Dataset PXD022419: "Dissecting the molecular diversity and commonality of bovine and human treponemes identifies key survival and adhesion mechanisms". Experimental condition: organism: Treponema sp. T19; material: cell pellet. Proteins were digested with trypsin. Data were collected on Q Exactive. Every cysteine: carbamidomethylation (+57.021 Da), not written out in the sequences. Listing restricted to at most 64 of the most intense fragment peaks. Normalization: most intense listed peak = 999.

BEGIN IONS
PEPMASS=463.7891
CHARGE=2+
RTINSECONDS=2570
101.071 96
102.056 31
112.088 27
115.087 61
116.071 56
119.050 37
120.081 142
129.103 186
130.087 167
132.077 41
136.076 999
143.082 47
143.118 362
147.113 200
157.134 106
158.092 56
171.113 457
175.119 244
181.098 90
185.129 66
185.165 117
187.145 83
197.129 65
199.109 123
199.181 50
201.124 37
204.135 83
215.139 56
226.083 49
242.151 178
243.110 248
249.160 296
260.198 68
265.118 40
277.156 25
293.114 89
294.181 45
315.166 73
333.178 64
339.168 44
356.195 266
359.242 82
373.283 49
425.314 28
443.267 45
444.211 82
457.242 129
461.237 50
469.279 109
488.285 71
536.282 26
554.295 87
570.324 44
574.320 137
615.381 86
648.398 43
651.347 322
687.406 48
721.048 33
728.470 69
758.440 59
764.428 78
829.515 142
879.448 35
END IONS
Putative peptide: PTINQLIK
ID confidence: 99%
Alternatives: nothing close
Elemental formula: C42H75N11O12
Precursor error: +4.3 ppm
Explained intensity: 32%
Neutral mass: 925.564 Da
Residues the ladder does not order: N4-Q5
Matched peaks:
171.113: a2
356.195: int(INQ)
147.113: y1
129.103: y1-H2O
130.087: y1-NH3
829.515: y7
457.242: int(TINQ)
199.109: b2
469.279: int(INQL)
101.071: imm. Q
181.098: b2-H2O
554.295: b5
615.381: y5
728.470: y6
260.198: y2
373.283: y3
294.181: b3-H2O
536.282: b5-H2O